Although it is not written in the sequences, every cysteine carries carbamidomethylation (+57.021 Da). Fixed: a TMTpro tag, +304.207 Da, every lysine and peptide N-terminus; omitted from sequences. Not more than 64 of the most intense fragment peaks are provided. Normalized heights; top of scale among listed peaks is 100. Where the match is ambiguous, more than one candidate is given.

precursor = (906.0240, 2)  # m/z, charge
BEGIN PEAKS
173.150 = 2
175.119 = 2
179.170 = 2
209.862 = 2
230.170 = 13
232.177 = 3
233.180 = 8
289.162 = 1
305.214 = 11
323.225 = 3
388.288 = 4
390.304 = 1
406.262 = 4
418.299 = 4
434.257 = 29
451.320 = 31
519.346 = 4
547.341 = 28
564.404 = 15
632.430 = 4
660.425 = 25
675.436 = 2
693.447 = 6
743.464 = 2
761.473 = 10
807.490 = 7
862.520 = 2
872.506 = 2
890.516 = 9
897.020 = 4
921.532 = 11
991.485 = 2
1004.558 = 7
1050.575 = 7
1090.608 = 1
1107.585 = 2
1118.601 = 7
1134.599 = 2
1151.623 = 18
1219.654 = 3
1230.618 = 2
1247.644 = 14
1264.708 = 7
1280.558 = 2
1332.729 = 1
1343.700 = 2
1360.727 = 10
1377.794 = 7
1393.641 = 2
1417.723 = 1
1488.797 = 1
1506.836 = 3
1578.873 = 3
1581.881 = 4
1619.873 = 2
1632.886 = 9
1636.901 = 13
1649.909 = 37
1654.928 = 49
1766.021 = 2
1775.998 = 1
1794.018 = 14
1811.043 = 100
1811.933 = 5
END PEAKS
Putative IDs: {"ELITENNELK": "very strong, 99%"}
Calculated monoisotopic mass: 1810.0333 Da | Precursor mass error: +0.1 ppm | Intensity explained: 67% | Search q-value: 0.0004 | Protein: Optineurin (OPTN, A0A9F2WJP8) | Residues: 46-55 | Observed mass: 1810.033 Da | Residues whose order the peaks leave open: none
Fragment ions: 451.320 [y1 +K], 564.404 [y2 +L], 693.447 [y3 +E], 807.490 [y4 +N], 921.532 [y5 +N], 1050.575 [y6 +E], 1151.623 [y7 +T], 1264.708 [y8 +I], 1377.794 [y9 +L], 434.257 [b1 +E], 547.341 [b2 +L], 660.425 [b3 +I], 761.473 [b4 +T], 890.516 [b5 +E], 1004.558 [b6 +N], 1118.601 [b7 +N], 1247.644 [b8 +E], 1360.727 [b9 +L], 675.436 [y3-18], 1134.599 [y7-17], 743.464 [b4-18], 872.506 [b5-18], 1230.618 [b8-17], 1343.700 [b9-17], 406.262 [a1], 519.346 [a2], 632.430 [a3], 862.520 [a5], 1090.608 [a7], 1219.654 [a8], 1332.729 [a9], 897.020 [parent-18^2+], 1811.043 [parent], 305.214 [whole tag]

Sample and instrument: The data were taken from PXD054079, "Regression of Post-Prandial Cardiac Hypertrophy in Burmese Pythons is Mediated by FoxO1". The sample was sourced from Python bivittatus. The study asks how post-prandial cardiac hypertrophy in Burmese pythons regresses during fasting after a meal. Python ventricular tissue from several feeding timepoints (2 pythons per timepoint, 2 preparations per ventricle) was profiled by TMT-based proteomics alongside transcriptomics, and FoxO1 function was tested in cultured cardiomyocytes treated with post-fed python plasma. Experimental condition: material: heart ventricle tissue; mixed: pooled feeding timepoints (TMT multiplex). enzyme=trypsin. Spectra were acquired on Q Exactive HF-X. Peaks come from MaxQuant's processed lists, in which most multiply charged fragments are given as 1+.